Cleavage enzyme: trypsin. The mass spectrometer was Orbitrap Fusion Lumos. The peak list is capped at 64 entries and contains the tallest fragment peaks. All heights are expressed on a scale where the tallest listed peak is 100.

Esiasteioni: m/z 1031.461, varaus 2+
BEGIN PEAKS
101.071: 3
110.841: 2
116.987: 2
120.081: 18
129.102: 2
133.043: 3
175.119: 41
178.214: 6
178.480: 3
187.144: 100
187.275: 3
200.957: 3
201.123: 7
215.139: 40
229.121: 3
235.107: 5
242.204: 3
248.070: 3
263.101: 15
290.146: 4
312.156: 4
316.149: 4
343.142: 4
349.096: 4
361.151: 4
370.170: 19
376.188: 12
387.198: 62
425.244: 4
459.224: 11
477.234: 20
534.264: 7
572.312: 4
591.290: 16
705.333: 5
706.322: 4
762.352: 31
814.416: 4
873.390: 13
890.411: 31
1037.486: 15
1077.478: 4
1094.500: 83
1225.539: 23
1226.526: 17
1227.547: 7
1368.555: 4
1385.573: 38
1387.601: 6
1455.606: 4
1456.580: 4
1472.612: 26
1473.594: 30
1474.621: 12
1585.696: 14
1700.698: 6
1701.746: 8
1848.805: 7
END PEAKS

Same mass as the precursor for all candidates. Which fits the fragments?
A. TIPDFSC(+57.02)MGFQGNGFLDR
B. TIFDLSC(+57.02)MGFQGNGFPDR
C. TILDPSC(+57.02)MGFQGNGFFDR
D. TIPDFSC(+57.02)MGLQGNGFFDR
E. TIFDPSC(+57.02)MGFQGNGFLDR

TIFDLSC(+57.02)MGFQGNGFPDR, labeled B.

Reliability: 99%
Ions assigned: immonium Q 101.071 | immonium F 120.081 | immonium C(cam) 133.043 | y1 175.119 | a2 187.144 | int. LS 201.123 | b2 215.139 | int. FD-CO 235.107 | int. SC(+57.02) 248.070 | int. FD 263.101 | y2 290.146 | int. DLS 316.149 | int. LSC(+57.02)-H2O 343.142 | int. LSC(+57.02) 361.151 | y3-NH3 370.170 | int. IFD 376.188 | y3 387.198 | b4-H2O 459.224 | b4 477.234 | y4 534.264 | b5-H2O 572.312 | y5 591.290 | y6 705.333 | y7 762.352 | y8-NH3 873.390 | y8 890.411 | y9 1037.486 | y10-NH3 1077.478 | y10 1094.500 | y11 1225.539 | y12-NH3 1368.555 | y12 1385.573 | y13 1472.612 | y14 1585.696